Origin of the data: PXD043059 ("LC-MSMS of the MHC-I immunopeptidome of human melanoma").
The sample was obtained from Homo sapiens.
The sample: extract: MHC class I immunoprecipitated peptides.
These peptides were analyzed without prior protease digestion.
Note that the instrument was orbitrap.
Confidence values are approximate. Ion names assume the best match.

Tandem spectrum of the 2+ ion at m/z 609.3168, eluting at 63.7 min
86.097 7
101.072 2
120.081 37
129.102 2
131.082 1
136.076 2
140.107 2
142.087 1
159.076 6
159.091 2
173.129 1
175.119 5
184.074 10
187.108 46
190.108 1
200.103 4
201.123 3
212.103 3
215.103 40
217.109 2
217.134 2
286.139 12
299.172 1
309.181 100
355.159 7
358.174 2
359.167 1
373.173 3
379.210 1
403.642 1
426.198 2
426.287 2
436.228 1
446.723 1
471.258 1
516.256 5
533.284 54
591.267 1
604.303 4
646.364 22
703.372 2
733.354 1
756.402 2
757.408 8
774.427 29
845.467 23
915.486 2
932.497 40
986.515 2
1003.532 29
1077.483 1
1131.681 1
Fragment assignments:
y1 175.119
y3 436.228
y4 533.284
y5 646.364
y6 774.427
y7 845.467
y8 932.497
y9 1003.532
b2 215.103
b3 286.139
b4 373.173
y4-NH3 516.256
y6-NH3 757.408
y9-NH3 986.515
b4-H2O 355.159
b5-H2O 426.198
a2 187.108
int(AS-CO) 131.082
int(AS) 159.076
int(AQ) 200.103
int(PN) 212.103
int(ASAQ) 358.174
imm(L/I) 86.097
imm(Q) 101.072
imm(F) 120.081
Putative IDs:
* DVASAQLPNFR, 99%
Modifications: none; Chemical formula: C53H84N16O17; Monoisotopic mass: 1216.6200 Da; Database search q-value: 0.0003; Organism: Homo sapiens; Observed mass: 1216.619 Da; Residues the ladder does not order: D1-V2, N9-F10